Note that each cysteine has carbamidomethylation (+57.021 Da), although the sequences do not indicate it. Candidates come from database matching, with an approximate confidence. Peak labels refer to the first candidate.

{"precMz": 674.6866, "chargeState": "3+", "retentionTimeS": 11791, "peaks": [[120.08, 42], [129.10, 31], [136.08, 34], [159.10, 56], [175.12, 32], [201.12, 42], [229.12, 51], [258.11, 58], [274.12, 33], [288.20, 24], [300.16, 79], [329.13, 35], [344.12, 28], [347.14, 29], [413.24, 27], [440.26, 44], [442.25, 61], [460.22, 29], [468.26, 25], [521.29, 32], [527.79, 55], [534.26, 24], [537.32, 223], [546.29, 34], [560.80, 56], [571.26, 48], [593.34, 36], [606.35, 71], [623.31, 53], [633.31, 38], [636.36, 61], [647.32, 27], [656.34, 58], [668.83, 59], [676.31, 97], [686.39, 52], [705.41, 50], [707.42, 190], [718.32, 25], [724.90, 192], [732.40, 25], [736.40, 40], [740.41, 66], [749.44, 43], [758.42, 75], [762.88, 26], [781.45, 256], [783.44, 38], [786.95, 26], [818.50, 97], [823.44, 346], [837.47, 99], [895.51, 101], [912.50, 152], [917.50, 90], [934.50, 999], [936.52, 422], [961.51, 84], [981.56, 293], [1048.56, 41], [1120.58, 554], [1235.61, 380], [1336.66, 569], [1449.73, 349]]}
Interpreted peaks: 175.12 is y1 +R, 288.20 is y2 +L, 546.29 is y4 +EE, 934.50 is y7 +PYK, 1120.58 is y8 +W, 560.80 is y8²⁺, 1235.61 is y9 +D, 1336.66 is y10 +T, 668.83 is y10²⁺, 1449.73 is y11 +L, 274.12 is b2 +IC, 460.22 is b4 +SV, 686.39 is b6 +IL, 329.13 is internal CSV-H2O, 347.14 is internal CSV, 136.08 is Imm-Y
Best match: ICSVILTDWPYKEELR
Est. probability: 0.99
Other possibilities: none close
Molecular formula: C92H144N22O27S | Calculated mass: 2021.0292 Da | Precursor mass error: +4.3 ppm | Share of listed intensity explained: 44% | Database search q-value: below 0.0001 | Observed mass: 2021.038 Da

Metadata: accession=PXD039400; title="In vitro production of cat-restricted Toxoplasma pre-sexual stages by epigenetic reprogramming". Species in the dataset: Homo sapiens and Toxoplasma gondii RH. Sample conditions: strain: RH AP2XII-1 mAID / AP2XI-2 mAID; material: infected human foreskin fibroblast cells; genotype: AP2XII-1 and AP2XI-2 conditional double knockdown (auxin-inducible degron); treatment: indole-3-acetic acid (AP2 depletion); time: 48 h; medium: DMEM with 10% fetal bovine serum. The digesting enzyme was trypsin. Instrument | Q Exactive HF.